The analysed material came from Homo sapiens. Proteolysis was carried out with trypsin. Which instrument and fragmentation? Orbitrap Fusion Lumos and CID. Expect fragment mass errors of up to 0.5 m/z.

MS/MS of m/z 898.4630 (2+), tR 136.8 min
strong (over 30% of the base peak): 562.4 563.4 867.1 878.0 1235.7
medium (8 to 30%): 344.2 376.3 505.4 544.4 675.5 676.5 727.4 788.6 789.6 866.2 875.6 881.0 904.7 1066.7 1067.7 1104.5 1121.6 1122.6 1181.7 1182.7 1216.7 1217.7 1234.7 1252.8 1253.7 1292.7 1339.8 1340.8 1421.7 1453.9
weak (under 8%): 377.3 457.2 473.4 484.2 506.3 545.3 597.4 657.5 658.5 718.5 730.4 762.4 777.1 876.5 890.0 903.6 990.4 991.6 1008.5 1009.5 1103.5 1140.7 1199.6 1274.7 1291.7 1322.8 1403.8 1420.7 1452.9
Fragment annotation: 344.2 = b3+, 376.3 = y1+, 377.3 = y1+ isotope, 457.2 = b4+, 505.4 = y2+, 506.3 = y2+ isotope, 544.4 = b5+, 562.4 = y3+, 563.4 = y3+ isotope, 597.4 = b6-H2O+, 657.5 = y4-H2O+, 658.5 = y4-NH3+, 675.5 = y4+, 730.4 = b7+, 788.6 = y5+, 903.6 = y6+, 990.4 = b9-H2O+, 1008.5 = b9+, 1066.7 = y7+, 1103.5 = b10-H2O+, 1121.6 = b10+, 1181.7 = y8+, 1216.7 = b11-H2O+, 1234.7 = b11+, 1235.7 = y9-NH3+, 1252.8 = y9+, 1274.7 = b12-NH3+, 1291.7 = b12+, 1322.8 = y10-NH3+, 1339.8 = y10+, 1420.7 = b13+, 1452.9 = y11+
Proposed sequence: DEVLSADYDLLGEK[TMT6plex]
Assignment confidence: 99%
Mods: a TMT 6/10/11-plex tag on K14
Chemical formula: C76[13C]4H127N16[15N]O29
Calculated monoisotopic mass: 1794.9090 Da
Share of listed intensity explained: 53%
Bond coverage: 11 of 13
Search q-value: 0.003
Source protein: Polycomb protein EED (EED, O75530)
Position in protein: 237-250
Species: Homo sapiens
Observed mass: 1794.911 Da